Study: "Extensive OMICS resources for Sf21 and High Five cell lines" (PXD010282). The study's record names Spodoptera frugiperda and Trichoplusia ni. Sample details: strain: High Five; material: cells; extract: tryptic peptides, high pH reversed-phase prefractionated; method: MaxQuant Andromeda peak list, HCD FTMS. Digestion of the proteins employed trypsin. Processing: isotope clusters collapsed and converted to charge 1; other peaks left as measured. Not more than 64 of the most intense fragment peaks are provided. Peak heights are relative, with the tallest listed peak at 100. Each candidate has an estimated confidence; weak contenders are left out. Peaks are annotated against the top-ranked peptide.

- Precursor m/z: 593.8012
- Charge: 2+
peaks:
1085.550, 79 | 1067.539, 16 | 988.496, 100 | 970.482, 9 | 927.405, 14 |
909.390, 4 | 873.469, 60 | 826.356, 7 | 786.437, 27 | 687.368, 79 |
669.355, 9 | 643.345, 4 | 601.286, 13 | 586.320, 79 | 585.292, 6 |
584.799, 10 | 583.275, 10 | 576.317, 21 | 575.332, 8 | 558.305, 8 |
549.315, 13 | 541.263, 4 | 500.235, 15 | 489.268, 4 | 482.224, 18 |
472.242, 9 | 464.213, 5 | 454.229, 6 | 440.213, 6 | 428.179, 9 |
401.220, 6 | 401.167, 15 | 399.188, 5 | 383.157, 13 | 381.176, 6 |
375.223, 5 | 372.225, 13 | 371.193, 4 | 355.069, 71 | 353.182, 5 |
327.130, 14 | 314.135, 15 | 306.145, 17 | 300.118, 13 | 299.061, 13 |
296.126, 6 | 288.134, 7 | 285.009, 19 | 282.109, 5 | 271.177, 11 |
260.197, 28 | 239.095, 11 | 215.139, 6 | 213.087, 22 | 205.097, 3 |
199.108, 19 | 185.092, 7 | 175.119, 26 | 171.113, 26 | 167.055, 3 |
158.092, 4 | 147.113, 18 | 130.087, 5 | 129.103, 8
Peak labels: 988.496 is y9; 687.368 is y6; 586.320 is y5; 1085.550 is y10; 873.469 is y8; 260.197 is y2; 786.437 is y7; 171.113 is a2; 213.087 is internal-PD; 199.108 is b2; 482.224 is b5-H2O; 147.113 is y1; 1067.539 is y10-H2O; 500.235 is b5; 314.135 is b3; 401.167 is b4; 927.405 is b9; 327.130 is internal-PND; 383.157 is b4-H2O; 300.118 is internal-PDS; 601.286 is b6; 584.799 is precursor-H2O^2+; 583.275 is b6-H2O; 669.355 is y6-H2O; 970.482 is y9-H2O; 472.242 is y4-NH3; 428.179 is internal-TPND; 129.103 is y1-H2O; 185.092 is internal-PD-CO; 440.213 is internal-PNDL; 296.126 is b3-H2O; 585.292 is precursor-NH3^2+; 130.087 is y1-NH3; 282.109 is internal-PDS-H2O; 399.188 is internal-PDSV; 375.223 is y3; 909.390 is b9-H2O; 489.268 is y4
Leading candidate: TPDSVTPNDLK
Assignment confidence: 99%
Mods: none
Calculated monoisotopic mass: 1185.5877 Da
Precursor mass error: +0.1 ppm
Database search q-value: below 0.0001
Protein's organism: Trichoplusia ni
Residues whose order the peaks leave open: none